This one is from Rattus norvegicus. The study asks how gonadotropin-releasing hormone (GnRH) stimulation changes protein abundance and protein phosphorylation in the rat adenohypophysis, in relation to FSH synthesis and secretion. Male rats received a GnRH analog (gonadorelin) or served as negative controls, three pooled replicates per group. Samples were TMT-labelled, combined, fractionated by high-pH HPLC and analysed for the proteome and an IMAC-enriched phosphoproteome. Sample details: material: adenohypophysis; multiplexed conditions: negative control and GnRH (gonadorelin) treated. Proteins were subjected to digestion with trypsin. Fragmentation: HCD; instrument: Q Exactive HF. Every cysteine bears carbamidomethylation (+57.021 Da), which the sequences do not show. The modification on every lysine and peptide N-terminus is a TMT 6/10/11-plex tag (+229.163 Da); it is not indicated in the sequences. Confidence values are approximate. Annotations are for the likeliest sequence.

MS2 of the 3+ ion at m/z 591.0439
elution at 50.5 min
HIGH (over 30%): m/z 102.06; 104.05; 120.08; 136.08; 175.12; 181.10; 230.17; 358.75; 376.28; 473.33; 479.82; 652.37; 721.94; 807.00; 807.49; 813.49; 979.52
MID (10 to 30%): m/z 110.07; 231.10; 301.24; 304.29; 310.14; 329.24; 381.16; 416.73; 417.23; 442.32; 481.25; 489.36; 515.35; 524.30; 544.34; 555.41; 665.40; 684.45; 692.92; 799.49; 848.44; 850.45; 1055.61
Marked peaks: 175.12 y1 +R; 358.75 y4++ +ALK; 479.82 y6++ +LE; 544.34 y7++ +E; 665.40 y9++ +LE; 721.94 y10++ +L; 329.24 b1 +V; 442.32 b2 +L; 555.41 b3 +L; 684.45 b4 +E; 813.49 b5 +E; 1055.61 b7 +LE; 515.35 y2-NH3; 301.24 a1; 102.06 imm(E); 230.17 intact tag
Possible peptides:
1) VLLEELEALKR (0.99)
PTMs: only the fixed ones; Elemental formula: C75[13C]8H145N17[15N]2O22; Matched intensity: 39%; Source protein: A-kinase anchoring protein 9 (Akap9, A0A0G2K548); Organism: Rattus norvegicus; Residues whose order the peaks leave open: L6-E7, A8-K10